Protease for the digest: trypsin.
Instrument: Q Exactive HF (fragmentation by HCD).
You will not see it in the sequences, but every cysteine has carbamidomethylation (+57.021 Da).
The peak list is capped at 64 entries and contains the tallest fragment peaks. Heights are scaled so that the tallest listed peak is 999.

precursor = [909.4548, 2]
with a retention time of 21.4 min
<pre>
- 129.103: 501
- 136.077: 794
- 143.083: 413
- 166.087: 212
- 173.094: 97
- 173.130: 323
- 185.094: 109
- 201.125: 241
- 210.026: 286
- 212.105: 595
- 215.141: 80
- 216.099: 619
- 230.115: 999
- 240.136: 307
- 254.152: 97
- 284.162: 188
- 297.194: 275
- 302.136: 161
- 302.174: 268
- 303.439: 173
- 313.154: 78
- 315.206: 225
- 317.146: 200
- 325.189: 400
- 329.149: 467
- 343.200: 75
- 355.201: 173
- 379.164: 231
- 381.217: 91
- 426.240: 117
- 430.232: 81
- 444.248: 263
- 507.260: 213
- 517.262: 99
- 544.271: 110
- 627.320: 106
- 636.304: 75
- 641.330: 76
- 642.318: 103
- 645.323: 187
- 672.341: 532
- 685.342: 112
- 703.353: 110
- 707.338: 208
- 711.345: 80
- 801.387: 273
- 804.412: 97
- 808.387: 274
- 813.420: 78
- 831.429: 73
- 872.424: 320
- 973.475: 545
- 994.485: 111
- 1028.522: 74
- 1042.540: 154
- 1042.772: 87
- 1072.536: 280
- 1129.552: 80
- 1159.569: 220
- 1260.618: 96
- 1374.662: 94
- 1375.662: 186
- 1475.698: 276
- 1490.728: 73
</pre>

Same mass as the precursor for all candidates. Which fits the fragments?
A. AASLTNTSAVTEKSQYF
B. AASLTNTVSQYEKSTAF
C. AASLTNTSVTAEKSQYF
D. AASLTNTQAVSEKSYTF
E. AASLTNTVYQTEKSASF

C
Matches (b and y ions) = 13 for A, 10 for B, 15 for C, 10 for D and 9 for E.

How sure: 0.99
Peak annotations: {"166.087": "y(1) +F", "329.149": "y(2) +Y", "672.341": "y(5) +KSQ", "801.387": "y(6) +E", "872.424": "y(7) +A", "973.475": "y(8) +T", "1072.536": "y(9) +V", "1159.569": "y(10) +S", "1260.618": "y(11) +T", "1374.662": "y(12) +N", "1475.698": "y(13) +T", "143.083": "b(2) +AA", "230.115": "b(3) +S", "343.200": "b(4) +L", "444.248": "b(5) +T", "212.105": "b(3)-18", "325.189": "b(4)-18", "426.240": "b(5)-18", "641.330": "b(7)-18", "642.318": "b(7)-17", "1129.552": "b(12)-17", "315.206": "a(4)", "173.094": "TA internal", "173.130": "SL-28 internal", "201.125": "SL internal", "215.141": "LT internal", "216.099": "TN internal", "284.162": "SLT-18 internal", "302.136": "TAE internal", "302.174": "SLT internal", "317.146": "TNT internal", "379.164": "SQY internal", "430.232": "LTNT internal", "507.260": "KSQY internal", "136.077": "imm(Y)"}